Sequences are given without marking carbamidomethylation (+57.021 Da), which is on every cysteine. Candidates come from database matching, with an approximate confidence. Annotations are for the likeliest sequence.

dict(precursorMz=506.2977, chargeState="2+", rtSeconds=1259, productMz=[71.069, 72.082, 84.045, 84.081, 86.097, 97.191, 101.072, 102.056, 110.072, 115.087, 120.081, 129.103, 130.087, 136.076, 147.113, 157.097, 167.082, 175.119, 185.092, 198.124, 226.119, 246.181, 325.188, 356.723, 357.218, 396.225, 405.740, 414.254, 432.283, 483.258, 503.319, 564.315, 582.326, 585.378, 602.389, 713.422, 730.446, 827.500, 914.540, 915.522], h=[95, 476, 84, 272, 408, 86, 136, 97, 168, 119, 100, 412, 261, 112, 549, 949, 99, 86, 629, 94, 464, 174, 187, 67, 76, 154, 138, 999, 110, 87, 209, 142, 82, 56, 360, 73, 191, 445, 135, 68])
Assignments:
m/z 72.082: imm. V
m/z 84.045: imm. Q-NH3
m/z 84.081: imm. K-NH3
m/z 101.072: imm. Q
m/z 129.103: y1-H2O
m/z 130.087: y1-NH3
m/z 147.113: y1
m/z 157.097: a2
m/z 167.082: b2-H2O
m/z 185.092: b2
m/z 198.124: PQ-CO internal
m/z 226.119: PQ internal
m/z 246.181: y2
m/z 325.188: PQV internal
m/z 356.723: y7-H2O^2+
m/z 357.218: y7-NH3^2+
m/z 396.225: PQVA internal
m/z 405.740: y8-NH3^2+
m/z 414.254: y8^2+
m/z 432.283: y4
m/z 483.258: PQVAS internal
m/z 503.319: y5
m/z 582.326: PQVASV internal
m/z 602.389: y6
m/z 713.422: y7-NH3
m/z 730.446: y7
m/z 827.500: y8
m/z 914.540: y9
Peptide candidates:
1) PSPQVASVVK, secure
Molecular formula: C45H78N12O14 | Matched intensity: 84% | Backbone bonds with an ion: 8 of 9 | Precursor neutral mass: 1010.581 Da | Order taken from the database: S7-V8

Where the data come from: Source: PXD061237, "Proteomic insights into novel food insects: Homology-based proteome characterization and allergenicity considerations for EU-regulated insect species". Digestion: trypsin. These spectra were measured on Q Exactive HF.